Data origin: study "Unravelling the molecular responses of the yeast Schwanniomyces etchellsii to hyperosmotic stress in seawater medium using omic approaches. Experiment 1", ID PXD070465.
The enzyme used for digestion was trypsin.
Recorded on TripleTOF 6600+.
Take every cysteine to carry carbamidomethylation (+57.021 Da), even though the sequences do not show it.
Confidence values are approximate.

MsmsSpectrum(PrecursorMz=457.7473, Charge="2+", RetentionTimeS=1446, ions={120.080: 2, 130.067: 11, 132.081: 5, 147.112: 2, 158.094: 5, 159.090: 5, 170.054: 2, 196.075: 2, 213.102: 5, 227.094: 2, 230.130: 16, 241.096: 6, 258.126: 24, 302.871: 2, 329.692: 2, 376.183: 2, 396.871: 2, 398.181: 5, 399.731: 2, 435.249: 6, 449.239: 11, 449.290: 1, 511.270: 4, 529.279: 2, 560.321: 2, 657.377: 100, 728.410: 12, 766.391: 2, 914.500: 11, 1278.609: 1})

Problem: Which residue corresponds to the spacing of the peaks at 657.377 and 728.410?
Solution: The gap comes to 71.033. The residue that fits is alanine (A), residue mass 71.037.

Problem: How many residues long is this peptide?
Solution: Length: 7 residues.

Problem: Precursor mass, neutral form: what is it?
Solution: A neutral mass of 913.480 Da follows from (m/z − 1.00728) × 2.

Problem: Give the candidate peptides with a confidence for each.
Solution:
1. WAPNWLK (confidence 0.95)

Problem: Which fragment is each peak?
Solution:
147.112,y1
159.090,Imm-W
230.130,a2
258.126,b2
398.181,internal-PNW
449.239,p-NH3++
511.270,internal-PNWL
560.321,y4
657.377,y5
728.410,y6